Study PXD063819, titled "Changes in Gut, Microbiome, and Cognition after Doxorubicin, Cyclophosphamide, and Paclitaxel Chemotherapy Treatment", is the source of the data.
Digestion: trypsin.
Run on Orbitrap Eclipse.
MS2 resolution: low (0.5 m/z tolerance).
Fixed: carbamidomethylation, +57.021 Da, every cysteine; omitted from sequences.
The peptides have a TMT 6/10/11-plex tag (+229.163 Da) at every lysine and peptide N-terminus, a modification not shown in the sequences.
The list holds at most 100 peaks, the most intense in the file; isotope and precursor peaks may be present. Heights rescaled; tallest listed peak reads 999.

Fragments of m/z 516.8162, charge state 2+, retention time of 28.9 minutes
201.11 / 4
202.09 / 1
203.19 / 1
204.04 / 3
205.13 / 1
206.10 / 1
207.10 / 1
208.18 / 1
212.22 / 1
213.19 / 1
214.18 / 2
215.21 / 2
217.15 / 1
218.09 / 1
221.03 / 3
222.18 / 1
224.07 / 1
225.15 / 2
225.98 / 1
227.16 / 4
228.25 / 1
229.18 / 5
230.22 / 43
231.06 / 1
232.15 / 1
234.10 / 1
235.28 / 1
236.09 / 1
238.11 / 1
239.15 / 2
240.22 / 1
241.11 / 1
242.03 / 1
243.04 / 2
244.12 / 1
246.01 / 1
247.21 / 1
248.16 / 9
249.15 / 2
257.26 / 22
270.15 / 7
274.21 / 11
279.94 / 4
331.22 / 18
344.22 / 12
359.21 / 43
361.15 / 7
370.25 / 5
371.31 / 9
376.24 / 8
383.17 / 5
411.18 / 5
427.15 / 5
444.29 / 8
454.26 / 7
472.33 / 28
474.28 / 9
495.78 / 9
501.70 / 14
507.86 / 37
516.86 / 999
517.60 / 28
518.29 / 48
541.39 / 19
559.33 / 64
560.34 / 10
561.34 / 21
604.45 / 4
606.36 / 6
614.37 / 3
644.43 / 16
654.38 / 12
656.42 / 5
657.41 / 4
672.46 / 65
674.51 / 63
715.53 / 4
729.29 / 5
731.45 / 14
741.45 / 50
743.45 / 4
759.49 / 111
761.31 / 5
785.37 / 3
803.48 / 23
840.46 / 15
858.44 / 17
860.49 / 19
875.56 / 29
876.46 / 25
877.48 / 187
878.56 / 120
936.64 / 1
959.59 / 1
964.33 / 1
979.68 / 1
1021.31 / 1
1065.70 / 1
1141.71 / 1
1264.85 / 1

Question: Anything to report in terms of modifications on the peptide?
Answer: No.

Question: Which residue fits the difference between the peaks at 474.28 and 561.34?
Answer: The match is serine (S): gap 87.06, residue mass 87.03.

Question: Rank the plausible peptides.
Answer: ELSLSVR
Assignment confidence: confident
Other candidates: none

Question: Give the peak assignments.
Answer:
274.21  y2
361.15  y3
474.28  y4
561.34  y5
674.51  y6
359.21  b1
472.33  b2
559.33  b3
672.46  b4
759.49  b5
858.44  b6
257.26  y2-NH3
344.22  y3-NH3
656.42  y6-H2O
454.26  b2-H2O
541.39  b3-H2O
654.38  b4-H2O
741.45  b5-H2O
840.46  b6-H2O
331.22  a1
444.29  a2
644.43  a4
731.45  a5
507.86  precursor-H2O 2+
560.34  b3 isotope

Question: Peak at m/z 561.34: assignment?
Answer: That's y5 at m/z 561.34, in other words the last 5 residues (SLSVR), charge 1+.

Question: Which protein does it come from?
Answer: Sulfide:quinone oxidoreductase, mitochondrial (Sqor, Q9R112), residues 95 to 101.

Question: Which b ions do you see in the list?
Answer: b1, b2, b3, b4, b5 and b6.

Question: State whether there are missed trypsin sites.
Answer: Missed sites: 0.